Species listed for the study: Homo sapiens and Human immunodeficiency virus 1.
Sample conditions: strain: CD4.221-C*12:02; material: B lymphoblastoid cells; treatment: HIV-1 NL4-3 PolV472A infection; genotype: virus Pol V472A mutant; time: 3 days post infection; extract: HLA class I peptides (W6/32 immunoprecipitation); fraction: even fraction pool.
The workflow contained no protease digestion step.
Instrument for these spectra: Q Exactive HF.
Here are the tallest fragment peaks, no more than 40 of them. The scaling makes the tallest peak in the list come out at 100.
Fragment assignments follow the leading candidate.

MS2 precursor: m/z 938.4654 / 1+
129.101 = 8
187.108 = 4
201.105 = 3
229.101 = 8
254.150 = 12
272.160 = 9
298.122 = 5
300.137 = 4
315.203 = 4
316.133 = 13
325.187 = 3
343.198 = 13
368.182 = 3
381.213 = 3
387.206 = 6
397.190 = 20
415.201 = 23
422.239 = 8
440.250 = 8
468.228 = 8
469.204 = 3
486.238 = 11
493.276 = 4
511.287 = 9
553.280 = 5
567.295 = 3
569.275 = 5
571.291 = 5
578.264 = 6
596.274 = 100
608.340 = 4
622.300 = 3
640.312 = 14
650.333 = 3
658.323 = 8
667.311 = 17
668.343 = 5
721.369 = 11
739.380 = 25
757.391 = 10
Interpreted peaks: int. SV (187.108), int. PM-CO (201.105), int. PM (229.101), b3 (272.160), int. PMS-H2O (298.122), int. APM (300.137), a4 (315.203), int. PMS (316.133), b4-H2O (325.187), b4 (343.198), y3 (368.182), int. PMSV (415.201), b5-H2O (422.239), b5 (440.250), b6-H2O (553.280), b6 (571.291), y5-H2O (578.264), y5 (596.274), b7-H2O (640.312), b7 (658.323), y6 (667.311), b8-H2O (739.380), b8 (757.391)
Interpretation: ATVAPMSVY [99%]
Theoretical neutral mass: 937.4579 Da
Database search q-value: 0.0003
Organism: Homo sapiens
Order not shown by the fragments: A1-V3